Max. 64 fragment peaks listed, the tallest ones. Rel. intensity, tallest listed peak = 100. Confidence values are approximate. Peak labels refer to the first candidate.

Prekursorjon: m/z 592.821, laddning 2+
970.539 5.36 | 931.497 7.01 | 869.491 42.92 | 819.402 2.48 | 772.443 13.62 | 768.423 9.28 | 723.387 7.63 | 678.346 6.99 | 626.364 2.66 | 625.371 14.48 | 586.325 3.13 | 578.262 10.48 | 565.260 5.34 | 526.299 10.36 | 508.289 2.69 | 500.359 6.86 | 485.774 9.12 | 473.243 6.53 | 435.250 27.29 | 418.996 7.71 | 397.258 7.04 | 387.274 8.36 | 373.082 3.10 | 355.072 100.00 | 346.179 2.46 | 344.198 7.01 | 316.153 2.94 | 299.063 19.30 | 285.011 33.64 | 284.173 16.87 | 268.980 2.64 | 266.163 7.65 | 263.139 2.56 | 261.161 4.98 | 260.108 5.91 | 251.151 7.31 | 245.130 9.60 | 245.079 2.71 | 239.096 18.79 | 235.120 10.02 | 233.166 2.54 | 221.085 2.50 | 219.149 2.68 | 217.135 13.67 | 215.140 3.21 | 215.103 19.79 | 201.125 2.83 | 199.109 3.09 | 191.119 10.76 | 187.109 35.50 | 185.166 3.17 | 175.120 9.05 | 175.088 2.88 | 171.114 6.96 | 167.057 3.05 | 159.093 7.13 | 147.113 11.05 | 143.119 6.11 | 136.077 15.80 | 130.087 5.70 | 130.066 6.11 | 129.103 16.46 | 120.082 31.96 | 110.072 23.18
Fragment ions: 147.11 [y1+], 284.17 [y2+], 397.26 [y3+], 526.30 [y4+], 625.37 [y5+], 772.44 [y6+], 869.49 [y7+], 435.25 [y7++], 970.54 [y8+], 485.77 [y8++], 215.10 [b2+], 316.15 [b3+], 129.10 [y1-H2O+], 130.09 [y1-NH3+], 266.16 [y2-H2O+], 508.29 [y4-H2O+], 187.11 [a2+], 344.20 [internal-PFV], 346.18 [internal-TPF], 473.24 [internal-PFVE], 586.33 [internal-PFVEL], 723.39 [internal-PFVELH], 110.07 [immonium H], 120.08 [immonium F]
Match: DVTPFVELHK 0.99
Modified residues: none
Theoretical neutral mass: 1183.6237 Da
Matched intensity: 46%
Cleavages seen: 8 of 9
Protein match: Isopentenyl-diphosphate delta-isomerase 2 (IDI2, Q9BXS1)
Residues: 214-223
Organism: Homo sapiens
Precursor neutral mass: 1183.627 Da
Order not shown by the fragments: D1-V2

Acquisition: Species sampled: Homo sapiens. Dissociation method: HCD.